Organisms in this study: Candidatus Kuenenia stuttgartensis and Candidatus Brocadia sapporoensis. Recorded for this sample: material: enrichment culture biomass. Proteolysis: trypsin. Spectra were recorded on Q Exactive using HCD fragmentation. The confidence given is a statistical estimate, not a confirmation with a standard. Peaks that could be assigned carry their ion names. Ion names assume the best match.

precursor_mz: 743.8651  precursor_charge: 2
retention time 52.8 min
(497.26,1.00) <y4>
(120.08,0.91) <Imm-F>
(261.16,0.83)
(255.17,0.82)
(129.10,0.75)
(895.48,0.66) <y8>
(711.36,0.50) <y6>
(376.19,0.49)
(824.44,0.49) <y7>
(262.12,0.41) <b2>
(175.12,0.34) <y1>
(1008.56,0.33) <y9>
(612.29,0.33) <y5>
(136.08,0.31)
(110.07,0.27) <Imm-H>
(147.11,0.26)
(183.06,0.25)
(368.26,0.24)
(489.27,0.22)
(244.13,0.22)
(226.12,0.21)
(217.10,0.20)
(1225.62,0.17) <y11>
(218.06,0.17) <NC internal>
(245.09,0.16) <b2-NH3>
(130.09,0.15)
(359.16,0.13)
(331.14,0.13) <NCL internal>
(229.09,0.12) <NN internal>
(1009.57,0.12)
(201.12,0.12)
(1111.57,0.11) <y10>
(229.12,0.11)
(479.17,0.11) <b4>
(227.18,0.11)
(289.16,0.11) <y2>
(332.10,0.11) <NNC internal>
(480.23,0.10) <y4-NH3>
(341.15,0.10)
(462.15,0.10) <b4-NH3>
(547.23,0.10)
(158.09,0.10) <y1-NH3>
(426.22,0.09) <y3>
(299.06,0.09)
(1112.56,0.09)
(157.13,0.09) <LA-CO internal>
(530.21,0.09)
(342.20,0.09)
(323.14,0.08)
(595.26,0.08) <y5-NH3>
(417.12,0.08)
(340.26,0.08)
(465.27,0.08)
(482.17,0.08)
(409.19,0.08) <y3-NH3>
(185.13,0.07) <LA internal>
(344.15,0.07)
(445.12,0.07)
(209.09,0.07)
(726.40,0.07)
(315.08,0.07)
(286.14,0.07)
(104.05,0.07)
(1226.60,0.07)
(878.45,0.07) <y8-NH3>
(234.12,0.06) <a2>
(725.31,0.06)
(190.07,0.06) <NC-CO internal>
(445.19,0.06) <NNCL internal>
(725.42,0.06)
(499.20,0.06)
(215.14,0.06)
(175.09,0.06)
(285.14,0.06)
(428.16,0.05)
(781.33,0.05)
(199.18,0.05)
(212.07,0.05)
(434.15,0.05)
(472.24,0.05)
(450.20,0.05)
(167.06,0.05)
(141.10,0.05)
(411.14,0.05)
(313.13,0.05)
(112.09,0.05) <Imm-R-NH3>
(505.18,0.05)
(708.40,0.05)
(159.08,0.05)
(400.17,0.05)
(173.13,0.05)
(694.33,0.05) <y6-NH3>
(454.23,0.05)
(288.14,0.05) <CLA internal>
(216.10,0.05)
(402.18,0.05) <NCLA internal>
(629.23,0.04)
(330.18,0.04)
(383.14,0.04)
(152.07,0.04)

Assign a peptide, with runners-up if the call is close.
FNNCLAIVDAHNR
Chance of being right: 99%

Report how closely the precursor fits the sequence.
Calculated m/z: 743.8646; error: +0.6 ppm.

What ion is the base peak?
Peak at m/z 497.26, assigned y4: the last 4 residues (AHNR), charge 1+.